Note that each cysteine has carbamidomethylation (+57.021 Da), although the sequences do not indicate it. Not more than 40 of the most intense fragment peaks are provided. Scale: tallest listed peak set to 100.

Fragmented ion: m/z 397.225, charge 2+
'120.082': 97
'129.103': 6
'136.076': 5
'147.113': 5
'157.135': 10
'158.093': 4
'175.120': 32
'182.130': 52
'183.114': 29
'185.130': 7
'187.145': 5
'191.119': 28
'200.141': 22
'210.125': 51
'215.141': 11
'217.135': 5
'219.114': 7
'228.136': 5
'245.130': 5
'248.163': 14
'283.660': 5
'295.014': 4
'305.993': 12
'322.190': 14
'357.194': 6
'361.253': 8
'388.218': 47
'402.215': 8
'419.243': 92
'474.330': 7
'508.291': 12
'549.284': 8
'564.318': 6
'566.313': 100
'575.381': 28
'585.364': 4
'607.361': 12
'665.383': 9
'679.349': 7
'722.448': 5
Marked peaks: 175.120 [y1+ +R], 322.190 [y2+ +F], 419.243 [y3+ +P], 566.313 [y4+ +F], 283.660 [y4++], 665.383 [y5+ +V], 228.136 [b2+ +QV], 158.093 [y1-NH3+], 402.215 [y3-NH3+], 549.284 [y4-NH3+], 210.125 [b2-H2O+], 357.194 [b3-H2O+], 200.141 [a2+], 388.218 [precursor-H2O++], 217.135 [internal-FP-CO], 245.130 [internal-FP], 120.082 [immonium F]
Proposed peptide: QVFPFR (almost certain)
PTMs: none; Elemental formula: C39H56N10O8; Explained intensity: 64%; Order taken from the database: none

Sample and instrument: Sample from Homo sapiens. The peptides result from digestion with trypsin. Spectra were acquired by HCD fragmentation.